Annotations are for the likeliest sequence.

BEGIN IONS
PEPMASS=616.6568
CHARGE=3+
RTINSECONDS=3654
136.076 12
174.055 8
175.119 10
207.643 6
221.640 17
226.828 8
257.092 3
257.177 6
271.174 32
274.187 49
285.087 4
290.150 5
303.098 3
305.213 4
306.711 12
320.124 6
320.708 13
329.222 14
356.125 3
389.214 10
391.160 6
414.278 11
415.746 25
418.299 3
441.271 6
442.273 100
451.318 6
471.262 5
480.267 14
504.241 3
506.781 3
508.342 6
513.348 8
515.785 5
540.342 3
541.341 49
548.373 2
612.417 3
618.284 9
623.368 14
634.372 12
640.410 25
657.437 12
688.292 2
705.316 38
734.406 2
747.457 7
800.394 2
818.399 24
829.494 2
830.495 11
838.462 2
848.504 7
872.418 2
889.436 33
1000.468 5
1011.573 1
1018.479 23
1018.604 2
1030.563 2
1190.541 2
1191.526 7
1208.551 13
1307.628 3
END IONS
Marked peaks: y1 at 175.12; y2 at 274.19; y3 at 389.21; y4 at 504.24; y5 at 618.28; y6 at 705.32; y7 at 818.40; y8 at 889.44; y9 at 1018.48; y10 at 1208.55; y11 at 1307.63; b1 at 442.27; b1++ at 221.64; b2 at 541.34; b2++ at 271.17; b3 at 640.41; b3++ at 320.71; b4++ at 415.75; b5++ at 480.27; b6 at 1030.56; b6++ at 515.79; y6-NH3 at 688.29; y7-H2O at 800.39; y8-NH3 at 872.42; y9-H2O at 1000.47; y10-H2O at 1190.54; y10-NH3 at 1191.53; b5-H2O++ at 471.26; b6-H2O++ at 506.78; a1 at 414.28; a2 at 513.35; a3 at 612.42; internal VW(kyn) at 290.15; internal W(kyn)E at 320.12; internal W(kyn)EA at 391.16; whole tag at 305.21
Sequence: (tmtpro)-HVVW(kyn)EALSNDDVR (prob. 0.90)
Mods: a TMTpro tag on the N-terminus and oxidation to kynurenine on W4; Elemental formula: C74[13C]7H127N21[15N]2O26; Calculated monoisotopic mass: 1846.9498 Da; Intensity explained: 76%; Protein match: Molybdopterin oxidoreductase, iron-sulfur binding subunit (hmoA, Q6MML9); Location: 216-228; Species: Bdellovibrio bacteriovorus; Precursor neutral mass: 1846.949 Da

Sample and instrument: Cleavage enzyme: trypsin. Spectrometer: Orbitrap Fusion Lumos.